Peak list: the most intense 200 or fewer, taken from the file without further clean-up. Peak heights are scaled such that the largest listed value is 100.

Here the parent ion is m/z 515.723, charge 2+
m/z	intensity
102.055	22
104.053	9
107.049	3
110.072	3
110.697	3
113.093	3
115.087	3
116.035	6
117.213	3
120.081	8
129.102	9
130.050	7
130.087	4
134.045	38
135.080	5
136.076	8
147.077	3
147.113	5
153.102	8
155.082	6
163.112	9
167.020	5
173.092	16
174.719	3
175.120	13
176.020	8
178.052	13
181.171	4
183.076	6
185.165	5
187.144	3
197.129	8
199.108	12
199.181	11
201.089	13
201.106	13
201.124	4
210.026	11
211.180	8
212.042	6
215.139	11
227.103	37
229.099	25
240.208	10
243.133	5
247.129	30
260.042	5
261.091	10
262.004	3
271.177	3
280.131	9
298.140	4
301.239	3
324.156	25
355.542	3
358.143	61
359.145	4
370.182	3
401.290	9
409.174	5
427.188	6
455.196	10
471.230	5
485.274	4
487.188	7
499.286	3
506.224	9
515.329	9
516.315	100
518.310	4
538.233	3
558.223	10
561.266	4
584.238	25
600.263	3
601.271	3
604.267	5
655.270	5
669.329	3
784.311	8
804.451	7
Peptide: EAPEPMELD
How sure: high, 99%
PTMs: none
Elemental formula: C43H67N9O18S
Share of listed intensity explained: 40%
Backbone bonds with an ion: 6 of 8
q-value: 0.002
Species: Homo sapiens
Observed mass: 1029.431 Da
Peptide ends: one end was not made by the enzyme
Stretches of unproven order: E1-A2, P5-M6
Peaks accounted for: 358.143 (int EPM) | 134.045 (y1) | 247.129 (y2) | 324.156 (int PEP) | 584.238 (int PEPME) | 102.055 (a1) | 173.092 (a2) | 201.089 (b2) | 455.196 (int PEPM) | 280.131 (b3-H2O) | 506.224 (b5-H2O) | 104.053 (M immonium) | 784.311 (b7) | 487.188 (int EPME) | 427.188 (b4) | 183.076 (b2-H2O) | 116.035 (y1-H2O) | 655.270 (b6) | 471.230 (int PMEL) | 409.174 (b4-H2O) | 604.267 (y5) | 298.140 (b3) | 359.145 (int EPM 13C)

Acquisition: Proteins were digested with trypsin. Instrument and fragmentation method: Q Exactive, HCD.